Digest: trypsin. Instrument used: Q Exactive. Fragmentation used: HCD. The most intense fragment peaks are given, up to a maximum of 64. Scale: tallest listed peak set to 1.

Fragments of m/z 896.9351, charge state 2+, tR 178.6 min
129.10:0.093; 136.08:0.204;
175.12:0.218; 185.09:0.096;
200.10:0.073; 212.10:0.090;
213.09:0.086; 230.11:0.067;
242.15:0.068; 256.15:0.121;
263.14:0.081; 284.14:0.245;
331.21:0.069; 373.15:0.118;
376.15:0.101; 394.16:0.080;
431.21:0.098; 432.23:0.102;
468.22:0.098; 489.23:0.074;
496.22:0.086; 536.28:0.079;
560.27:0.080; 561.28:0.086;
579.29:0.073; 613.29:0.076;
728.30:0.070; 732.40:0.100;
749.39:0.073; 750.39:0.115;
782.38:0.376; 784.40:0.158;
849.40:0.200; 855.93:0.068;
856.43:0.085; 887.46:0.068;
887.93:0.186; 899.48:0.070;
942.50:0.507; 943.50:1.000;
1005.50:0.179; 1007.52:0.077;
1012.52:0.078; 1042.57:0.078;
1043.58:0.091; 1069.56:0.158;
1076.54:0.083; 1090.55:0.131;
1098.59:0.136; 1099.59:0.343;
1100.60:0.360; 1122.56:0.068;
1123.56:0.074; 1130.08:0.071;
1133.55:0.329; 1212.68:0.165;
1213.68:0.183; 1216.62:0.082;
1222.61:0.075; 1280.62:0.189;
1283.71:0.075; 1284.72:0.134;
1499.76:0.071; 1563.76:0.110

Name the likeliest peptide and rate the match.
QTPWFGAGVGM[Oxidation]NVAWR [0.99]

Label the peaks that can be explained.
y1 at 175.12, b2-H2O at 212.10, b2-NH3 at 213.09, b2 at 230.11, internal PWF at 431.21, y3 at 432.23, b4-NH3 at 496.22, y14-CH4SO²⁺ at 750.39, y14²⁺ at 782.38, y7 at 849.40, precursor-H2O²⁺ at 887.93, y9 at 1005.50, y10-CH4SO at 1012.52, y11-CH4SO at 1069.56, y10 at 1076.54, y11 at 1133.55, y12-CH4SO at 1216.62, y12 at 1280.62, y14-CH4SO at 1499.76, y14 at 1563.76

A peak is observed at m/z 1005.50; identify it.
The ion y9 gives the peak at m/z 1005.50; it corresponds to the last 9 residues (GVGMNVAWR), charge 1+.

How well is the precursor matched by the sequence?
The m/z should be 896.9330 in theory, so the error is +2.3 ppm.